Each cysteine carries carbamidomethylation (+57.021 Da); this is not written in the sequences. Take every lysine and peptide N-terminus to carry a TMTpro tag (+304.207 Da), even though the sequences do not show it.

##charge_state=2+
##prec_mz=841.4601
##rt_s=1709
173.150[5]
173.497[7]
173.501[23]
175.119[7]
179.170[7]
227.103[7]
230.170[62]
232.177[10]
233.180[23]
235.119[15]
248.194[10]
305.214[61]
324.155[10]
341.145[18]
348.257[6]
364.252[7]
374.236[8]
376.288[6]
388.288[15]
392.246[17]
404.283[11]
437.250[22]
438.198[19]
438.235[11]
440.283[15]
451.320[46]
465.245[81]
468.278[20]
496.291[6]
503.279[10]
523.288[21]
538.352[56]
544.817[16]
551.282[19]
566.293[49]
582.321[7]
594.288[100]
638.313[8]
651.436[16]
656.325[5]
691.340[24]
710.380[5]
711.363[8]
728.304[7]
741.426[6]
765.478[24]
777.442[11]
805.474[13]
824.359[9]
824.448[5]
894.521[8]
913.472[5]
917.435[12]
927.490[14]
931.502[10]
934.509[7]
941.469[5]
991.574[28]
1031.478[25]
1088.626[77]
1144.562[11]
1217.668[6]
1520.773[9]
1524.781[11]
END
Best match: CEPPENISK (99%)
Modifications: only the fixed ones; Elemental formula: C60[13C]14H122N14[15N]4O23S; Theoretical neutral mass: 1680.9002 Da; Intensity explained: 63%; Bond coverage: 8 of 8; Source protein: MAP7 domain-containing protein 2 (Map7d2, D4A4L4); Location: 304-312; Protein's organism: Rattus norvegicus; Neutral mass: 1680.906 Da; Residues whose order the peaks leave open: none
Peak annotations: 227.10 EP internal | 305.21 tag ion | 324.16 EPP internal | 341.15 PEN internal | 374.24 y4-H2O 2+ | 437.25 a1 | 438.20 PPEN internal | 451.32 y1 | 465.25 b1 | 496.29 y6 2+ | 538.35 y2 | 544.82 y7 2+ | 551.28 PPENI internal | 566.29 a2 | 594.29 b2 | 638.31 PPENIS internal | 651.44 y3 | 691.34 b3 | 765.48 y4 | 894.52 y5 | 917.44 b5 | 991.57 y6 | 1031.48 b6 | 1088.63 y7 | 1144.56 b7 | 1217.67 y8

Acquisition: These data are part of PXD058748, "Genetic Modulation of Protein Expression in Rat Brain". Organism: Rattus norvegicus. Sample details: material: whole brain. Digested with trypsin. The spectra come from Orbitrap Fusion, and fragmentation was by HCD.